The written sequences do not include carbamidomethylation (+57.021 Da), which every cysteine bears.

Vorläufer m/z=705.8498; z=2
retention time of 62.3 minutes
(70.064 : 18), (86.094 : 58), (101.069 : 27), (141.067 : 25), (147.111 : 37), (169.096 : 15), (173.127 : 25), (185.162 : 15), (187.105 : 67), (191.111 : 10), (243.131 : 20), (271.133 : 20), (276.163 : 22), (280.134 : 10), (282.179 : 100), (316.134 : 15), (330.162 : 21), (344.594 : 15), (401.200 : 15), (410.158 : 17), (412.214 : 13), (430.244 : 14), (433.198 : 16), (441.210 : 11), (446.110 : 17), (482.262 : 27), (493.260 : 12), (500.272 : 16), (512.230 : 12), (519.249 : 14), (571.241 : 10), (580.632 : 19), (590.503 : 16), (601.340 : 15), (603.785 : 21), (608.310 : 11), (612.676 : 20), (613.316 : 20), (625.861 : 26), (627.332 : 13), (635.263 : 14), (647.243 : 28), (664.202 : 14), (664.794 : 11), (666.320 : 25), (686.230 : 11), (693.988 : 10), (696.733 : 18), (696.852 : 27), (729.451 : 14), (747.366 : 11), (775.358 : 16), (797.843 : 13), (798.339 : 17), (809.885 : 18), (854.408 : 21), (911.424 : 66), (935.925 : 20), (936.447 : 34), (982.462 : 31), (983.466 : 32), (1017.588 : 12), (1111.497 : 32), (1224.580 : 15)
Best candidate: VSIEAGSTFGWEK
Estimated confidence: 99%
Elemental formula: C64H95N15O21 | Explained intensity: 48% | From protein: transketolase (L484_025582, W9RGS5) | Position in protein: 692-704
Marked peaks:
86.094,Imm-L/I
147.111,y1
169.096,b2-H2O
187.105,b2
243.131,int(IE)
282.179,b3-H2O
330.162,int(SIE)
401.200,int(SIEA)
482.262,b5-H2O
500.272,b5
519.249,y4
603.785,y11-H2O(2+)
666.320,y5
696.852,precursor-H2O(2+)
854.408,y7
911.424,y8
982.462,y9
983.466,y9 isotope
1111.497,y10
1224.580,y11

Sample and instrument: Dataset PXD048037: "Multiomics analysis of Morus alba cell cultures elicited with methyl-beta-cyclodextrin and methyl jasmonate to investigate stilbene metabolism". Sample organism: Morus alba. Conditions of this sample: material: suspension culture cells; extract: total protein, phenol extraction, tryptic digest. The digestion used trypsin. Instrument used: 6550 iFunnel Q-TOF LC/MS. Fragmentation used: CID.